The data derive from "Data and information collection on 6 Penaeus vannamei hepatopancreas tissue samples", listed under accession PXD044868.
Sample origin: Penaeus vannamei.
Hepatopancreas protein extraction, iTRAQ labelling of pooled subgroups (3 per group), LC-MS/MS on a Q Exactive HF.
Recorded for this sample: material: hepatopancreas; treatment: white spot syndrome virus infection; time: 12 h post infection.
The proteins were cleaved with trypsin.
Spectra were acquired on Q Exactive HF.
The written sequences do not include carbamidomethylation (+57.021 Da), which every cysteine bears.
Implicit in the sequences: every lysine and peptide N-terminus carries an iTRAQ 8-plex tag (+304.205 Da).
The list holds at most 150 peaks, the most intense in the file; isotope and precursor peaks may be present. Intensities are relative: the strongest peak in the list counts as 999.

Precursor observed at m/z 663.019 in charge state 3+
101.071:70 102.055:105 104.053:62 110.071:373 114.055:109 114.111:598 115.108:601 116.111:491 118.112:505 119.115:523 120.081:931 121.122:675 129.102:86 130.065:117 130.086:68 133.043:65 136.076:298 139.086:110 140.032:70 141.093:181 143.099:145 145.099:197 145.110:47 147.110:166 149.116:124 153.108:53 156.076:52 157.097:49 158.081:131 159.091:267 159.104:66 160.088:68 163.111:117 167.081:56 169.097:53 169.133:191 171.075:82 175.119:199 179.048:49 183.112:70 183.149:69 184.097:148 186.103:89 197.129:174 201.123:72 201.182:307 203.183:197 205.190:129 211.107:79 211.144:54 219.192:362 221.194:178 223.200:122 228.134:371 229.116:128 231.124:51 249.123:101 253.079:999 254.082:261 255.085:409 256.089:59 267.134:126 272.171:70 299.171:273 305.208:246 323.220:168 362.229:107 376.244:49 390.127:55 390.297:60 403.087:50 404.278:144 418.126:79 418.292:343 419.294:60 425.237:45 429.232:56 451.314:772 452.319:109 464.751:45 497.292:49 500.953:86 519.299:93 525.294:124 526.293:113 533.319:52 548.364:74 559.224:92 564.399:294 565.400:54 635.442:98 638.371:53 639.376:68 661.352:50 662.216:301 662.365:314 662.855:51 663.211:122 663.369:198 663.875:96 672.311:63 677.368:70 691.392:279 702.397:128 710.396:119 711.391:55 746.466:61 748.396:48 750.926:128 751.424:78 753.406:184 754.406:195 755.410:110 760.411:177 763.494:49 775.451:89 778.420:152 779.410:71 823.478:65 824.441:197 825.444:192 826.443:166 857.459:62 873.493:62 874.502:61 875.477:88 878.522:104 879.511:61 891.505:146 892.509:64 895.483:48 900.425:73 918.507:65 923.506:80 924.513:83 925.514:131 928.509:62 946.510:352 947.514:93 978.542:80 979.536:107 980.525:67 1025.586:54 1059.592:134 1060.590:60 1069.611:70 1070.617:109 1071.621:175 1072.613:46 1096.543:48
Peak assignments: 179.048: y1 | 559.224: y5 | 672.311: y6 | 900.425: y8 | 1096.543: y10 | 404.278: b1 | 519.299: b2 | 677.368: b4 | 778.420: b5 | 891.505: b6 | 760.411: b5-H2O | 873.493: b6-H2O | 1069.611: b8-H2O | 102.055: E immonium | 110.071: H immonium | 133.043: C(cam) immonium | 305.208: cleaved tag | 114.111: tag reporter | 115.108: tag reporter | 116.111: tag reporter | 118.112: tag reporter | 119.115: tag reporter | 121.122: tag reporter | 874.502: b6-H2O iso1 | 892.509: b6 iso1
Candidate: VDTGTLPVVEIGSHVC
Probability correct: 0.80